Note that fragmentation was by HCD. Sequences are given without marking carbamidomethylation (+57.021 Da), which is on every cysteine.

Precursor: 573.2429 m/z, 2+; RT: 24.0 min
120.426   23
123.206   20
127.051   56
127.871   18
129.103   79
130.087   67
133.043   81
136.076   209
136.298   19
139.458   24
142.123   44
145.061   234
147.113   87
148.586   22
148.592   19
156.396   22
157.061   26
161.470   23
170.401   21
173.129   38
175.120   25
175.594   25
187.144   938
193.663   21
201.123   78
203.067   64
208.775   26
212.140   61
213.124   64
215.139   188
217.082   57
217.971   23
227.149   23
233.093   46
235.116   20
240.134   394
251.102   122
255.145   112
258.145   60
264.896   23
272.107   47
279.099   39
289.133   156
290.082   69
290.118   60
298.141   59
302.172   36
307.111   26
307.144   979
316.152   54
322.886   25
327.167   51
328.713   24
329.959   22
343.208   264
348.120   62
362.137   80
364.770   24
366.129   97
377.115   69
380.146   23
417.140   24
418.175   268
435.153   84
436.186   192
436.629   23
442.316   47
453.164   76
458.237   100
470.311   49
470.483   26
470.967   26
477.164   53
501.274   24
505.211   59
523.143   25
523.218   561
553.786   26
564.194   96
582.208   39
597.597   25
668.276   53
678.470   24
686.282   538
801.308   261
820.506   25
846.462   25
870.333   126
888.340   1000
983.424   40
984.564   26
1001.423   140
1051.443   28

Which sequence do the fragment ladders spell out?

The precursor m/z of 573.2429 at charge 2+ translates to a neutral mass of 1144.471 Da.

y ladder as read from the C-terminus, with water plus a proton (19.018) as the base:
y1 147.113: +128.095 = K
y2 307.144: +160.031 = C(+57.02)
y3 436.186: +129.042 = E
y4 523.218: +87.032 = S
y5 686.282: +163.064 = Y
y6 801.308: +115.026 = D
y7 888.340: +87.032 = S
y8 1001.423: +113.083 = L/I
Delta (MH+ - last y): 144.06 = a gap consistent with G + S

b series, N-terminal residue first, counted from a proton (1.007):
b ion 145.061: +144.054 = a gap consistent with G + S
b ion 258.145: +113.084 = L/I

The steps fix <144.054>LSDYSECK, where a mass stands for residues that they leave open. L stands for leucine or isoleucine, which have the same mass.

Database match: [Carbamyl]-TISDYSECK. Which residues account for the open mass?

[Carbamyl]-T weighs 144.053, for the gap of 144.054.
Total: 1144.471 Da calculated, 1144.471 Da from the precursor.

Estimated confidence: 99%
Matched peaks: 147.113: y1; 307.144: y2; 436.186: y3; 523.218: y4; 686.282: y5; 801.308: y6; 888.340: y7; 1001.423: y8; 145.061: b1; 258.145: b2; 129.103: y1-H2O; 130.087: y1-NH3; 289.133: y2-H2O; 290.118: y2-NH3; 418.175: y3-H2O; 505.211: y4-H2O; 668.276: y5-H2O; 870.333: y7-H2O; 240.134: b2-H2O; 327.167: b3-H2O; 173.129: int IS-CO; 201.123: int IS; 203.067: int SD; 217.082: int SE; 233.093: int YS-H2O; 251.102: int YS; 279.099: int DY; 290.082: int EC; 298.141: int ISD-H2O; 316.152: int ISD; 348.120: int SDY-H2O; 362.137: int YSE-H2O; 366.129: int SDY; 377.115: int SEC; 380.146: int YSE; 453.164: int SDYS; 133.043: imm(C(cam)); 136.076: imm(Y)